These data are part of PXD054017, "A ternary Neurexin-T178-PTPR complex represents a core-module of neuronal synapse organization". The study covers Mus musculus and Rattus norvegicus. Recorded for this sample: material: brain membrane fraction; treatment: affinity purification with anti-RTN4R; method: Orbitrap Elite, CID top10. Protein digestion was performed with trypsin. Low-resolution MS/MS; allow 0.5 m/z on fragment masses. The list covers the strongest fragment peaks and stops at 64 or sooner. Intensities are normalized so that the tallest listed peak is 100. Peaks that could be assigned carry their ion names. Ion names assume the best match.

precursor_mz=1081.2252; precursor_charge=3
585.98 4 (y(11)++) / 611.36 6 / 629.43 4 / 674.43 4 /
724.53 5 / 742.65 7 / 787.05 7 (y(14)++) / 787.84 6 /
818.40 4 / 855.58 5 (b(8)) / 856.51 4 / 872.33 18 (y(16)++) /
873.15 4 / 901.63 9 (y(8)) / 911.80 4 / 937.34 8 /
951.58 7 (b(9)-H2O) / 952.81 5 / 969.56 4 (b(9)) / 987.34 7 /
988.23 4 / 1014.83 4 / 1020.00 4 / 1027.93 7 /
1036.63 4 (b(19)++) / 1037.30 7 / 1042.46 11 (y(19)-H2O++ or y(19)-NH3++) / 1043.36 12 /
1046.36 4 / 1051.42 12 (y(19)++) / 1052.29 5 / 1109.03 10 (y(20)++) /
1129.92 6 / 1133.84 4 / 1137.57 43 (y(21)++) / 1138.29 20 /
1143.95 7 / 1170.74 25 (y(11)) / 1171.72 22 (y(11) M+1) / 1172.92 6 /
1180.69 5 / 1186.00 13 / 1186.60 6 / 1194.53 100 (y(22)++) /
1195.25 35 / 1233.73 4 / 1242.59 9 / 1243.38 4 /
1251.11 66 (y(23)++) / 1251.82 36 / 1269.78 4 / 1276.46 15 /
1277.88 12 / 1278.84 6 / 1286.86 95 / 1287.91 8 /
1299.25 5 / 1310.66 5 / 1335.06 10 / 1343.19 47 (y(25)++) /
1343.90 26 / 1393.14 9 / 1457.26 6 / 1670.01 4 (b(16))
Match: LSEEVLALNGDQTEGIFRVPGDIDEVNALK [0.90]
PTMs: none; Calculated mass: 3240.6514 Da; Bond coverage: 10 of 29; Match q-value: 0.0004; Stretches of unproven order: L1-V5, L6-A7, Q12-E14, G15-I16, F17-V19, P20-D22, I23-K30